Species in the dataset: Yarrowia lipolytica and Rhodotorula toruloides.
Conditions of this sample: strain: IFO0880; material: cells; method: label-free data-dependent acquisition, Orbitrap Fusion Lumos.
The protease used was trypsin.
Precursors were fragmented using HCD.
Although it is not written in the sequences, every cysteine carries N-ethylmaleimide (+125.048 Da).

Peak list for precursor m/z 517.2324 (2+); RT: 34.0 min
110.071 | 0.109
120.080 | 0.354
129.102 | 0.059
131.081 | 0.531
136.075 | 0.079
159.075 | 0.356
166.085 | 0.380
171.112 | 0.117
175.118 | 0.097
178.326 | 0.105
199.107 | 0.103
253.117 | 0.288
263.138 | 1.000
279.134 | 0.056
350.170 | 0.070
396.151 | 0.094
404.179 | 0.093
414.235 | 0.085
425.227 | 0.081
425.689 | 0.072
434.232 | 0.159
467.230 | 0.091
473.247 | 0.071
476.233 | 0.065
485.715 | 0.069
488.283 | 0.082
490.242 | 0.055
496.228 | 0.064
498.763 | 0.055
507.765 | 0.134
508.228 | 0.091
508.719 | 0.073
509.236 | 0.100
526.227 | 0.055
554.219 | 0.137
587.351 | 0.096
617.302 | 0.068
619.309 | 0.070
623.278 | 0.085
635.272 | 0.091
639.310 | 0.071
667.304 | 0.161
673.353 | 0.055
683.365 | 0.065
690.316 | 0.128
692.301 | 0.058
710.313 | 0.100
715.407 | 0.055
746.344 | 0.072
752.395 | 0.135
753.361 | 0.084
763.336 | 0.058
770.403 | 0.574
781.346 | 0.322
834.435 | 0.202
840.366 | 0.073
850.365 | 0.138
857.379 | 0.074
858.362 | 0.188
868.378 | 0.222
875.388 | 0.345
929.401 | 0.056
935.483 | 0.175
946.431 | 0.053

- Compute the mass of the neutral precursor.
  Computed: 1032.450 Da. Method: (m/z − 1.00728) × 2.

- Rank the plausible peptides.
  SAEEHINSF
Probability: 99%

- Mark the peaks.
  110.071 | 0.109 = H immonium
120.080 | 0.354 = F immonium
129.102 | 0.059 = ?
131.081 | 0.531 = a2
136.075 | 0.079 = ?
159.075 | 0.356 = b2
166.085 | 0.380 = y1
171.112 | 0.117 = ?
175.118 | 0.097 = ?
178.326 | 0.105 = ?
199.107 | 0.103 = ?
253.117 | 0.288 = y2
263.138 | 1.000 = ?
279.134 | 0.056 = ?
350.170 | 0.070 = ?
396.151 | 0.094 = internal EEH
404.179 | 0.093 = ?
414.235 | 0.085 = ?
425.227 | 0.081 = ?
425.689 | 0.072 = b8-H2O^2
434.232 | 0.159 = ?
467.230 | 0.091 = ?
473.247 | 0.071 = ?
476.233 | 0.065 = ?
485.715 | 0.069 = ?
488.283 | 0.082 = ?
490.242 | 0.055 = ?
496.228 | 0.064 = ?
498.763 | 0.055 = ?
507.765 | 0.134 = ?
508.228 | 0.091 = precursor-H2O^2
508.719 | 0.073 = precursor-NH3^2
509.236 | 0.100 = internal EEHI
526.227 | 0.055 = a5
554.219 | 0.137 = b5
587.351 | 0.096 = ?
617.302 | 0.068 = y5
619.309 | 0.070 = ?
623.278 | 0.085 = ?
635.272 | 0.091 = ?
639.310 | 0.071 = a6
667.304 | 0.161 = b6
673.353 | 0.055 = ?
683.365 | 0.065 = ?
690.316 | 0.128 = ?
692.301 | 0.058 = ?
710.313 | 0.100 = ?
715.407 | 0.055 = ?
746.344 | 0.072 = y6
752.395 | 0.135 = ?
753.361 | 0.084 = ?
763.336 | 0.058 = b7-H2O
770.403 | 0.574 = ?
781.346 | 0.322 = b7
834.435 | 0.202 = ?
840.366 | 0.073 = ?
850.365 | 0.138 = b8-H2O
857.379 | 0.074 = y7-H2O
858.362 | 0.188 = y7-NH3
868.378 | 0.222 = b8
875.388 | 0.345 = y7
929.401 | 0.056 = y8-NH3
935.483 | 0.175 = ?
946.431 | 0.053 = y8

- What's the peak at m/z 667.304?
  The signal at m/z 667.304 is annotated b6: the first 6 residues (SAEEHI), charge 1+.

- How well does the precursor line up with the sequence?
  Calculated m/z 517.2329 implies an error of -1.0 ppm.

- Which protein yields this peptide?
  CCR4-Not complex 3'-5'-exoribonuclease subunit Ccr4 (Rt10032_c03g1422, A0A511KBR4, Rhodotorula toruloides), residues 201 to 209 (other genes whose proteins hold it: 2).